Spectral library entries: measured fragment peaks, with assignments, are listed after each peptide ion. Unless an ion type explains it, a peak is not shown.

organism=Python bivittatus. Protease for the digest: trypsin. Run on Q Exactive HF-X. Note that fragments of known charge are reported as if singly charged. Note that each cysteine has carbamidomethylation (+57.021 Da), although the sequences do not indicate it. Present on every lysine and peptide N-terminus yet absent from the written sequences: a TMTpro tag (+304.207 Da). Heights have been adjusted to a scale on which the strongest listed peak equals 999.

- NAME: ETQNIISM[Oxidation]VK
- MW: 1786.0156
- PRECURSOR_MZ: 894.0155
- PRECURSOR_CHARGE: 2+
# Mass,I,annotation
305.2142,360,intact tag
406.2620,118,a1
434.2571,639,b1
451.3197,851,y1
535.3046,180,b2
550.3878,262,y2
633.4253,245,y3-CH4SO
663.3630,237,b3
720.4587,576,y4-CH4SO
777.4053,849,b4
784.4562,223,y4
833.5430,318,y5-CH4SO
862.0148,999,p-CH4SO++
890.4890,838,b5
897.5411,134,y5
946.6257,105,y6-CH4SO
1003.5735,632,b6
1072.5928,122,b7-H2O
1090.6056,252,b7
1173.6456,151,b8-CH4SO
1272.7115,163,b9-CH4SO
1289.7761,127,y9-CH4SO
1787.0240,592,p
Estimated confidence: 0.99

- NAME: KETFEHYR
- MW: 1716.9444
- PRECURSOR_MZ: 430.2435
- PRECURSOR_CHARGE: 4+
# Mass,I,annotation
110.0716,635,imm H
120.0810,999,imm F
136.0757,101,imm Y
158.0923,83,y1-NH3
175.1189,492,y1
238.1240,280,y3++
249.0982,133,int(EH-H2O)
267.1086,89,int(EH)
273.1344,72,int(HY-CO)
301.1293,86,int(HY)
305.2143,243,intact tag
321.1555,122,y2-NH3
338.1821,591,y2
458.2148,104,y3-NH3
475.2412,723,y3
586.2731,238,y4-H2O
604.2839,506,y4
709.5207,120,a1
737.5159,526,b1
751.3522,330,y5
838.5637,166,a2
852.4001,212,y6
866.5587,569,b2
939.6114,181,a3
949.5939,158,b3-H2O
963.4310,100,y7-H2O
967.6062,608,b3
981.4422,193,y7
1086.6799,187,a4
1114.6757,145,b4
1243.7174,102,b5
1717.9489,74,p
Estimated confidence: 0.99

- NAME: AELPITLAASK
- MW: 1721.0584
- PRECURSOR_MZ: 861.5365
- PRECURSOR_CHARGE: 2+
# Mass,I,annotation
305.2143,295,intact tag
348.2561,97,a1
376.2515,274,b1
451.3198,506,y1
505.2941,760,b2
538.3521,365,y2
590.3835,197,a3
609.3890,325,y3
618.3782,999,b3
680.4261,359,y4
793.5104,78,y5
828.5157,86,b5
894.5587,130,y6
911.5511,73,b6-H2O
1024.6366,97,b7-H2O
1042.6461,116,b7
Estimated confidence: 0.99

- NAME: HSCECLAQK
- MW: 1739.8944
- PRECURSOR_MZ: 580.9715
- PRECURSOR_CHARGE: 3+
# Mass,I,annotation
110.0717,452,imm H
221.6404,94,b1++
265.1560,85,b2++
281.6792,86,y2-NH3++
305.2143,232,intact tag
414.2780,134,a1
442.2736,384,b1
451.3200,747,y1
529.3052,212,b2
561.3702,81,y2-H2O
562.3522,279,y2-NH3
633.3891,66,y3-NH3
650.4158,539,y3
661.3402,275,a3
671.3250,273,b3-H2O
689.3363,340,b3
763.4983,105,y4
790.3839,232,a4
818.3782,890,b4
950.4141,486,a5
960.3994,120,b5-H2O
978.4083,999,b5
Estimated confidence: 0.99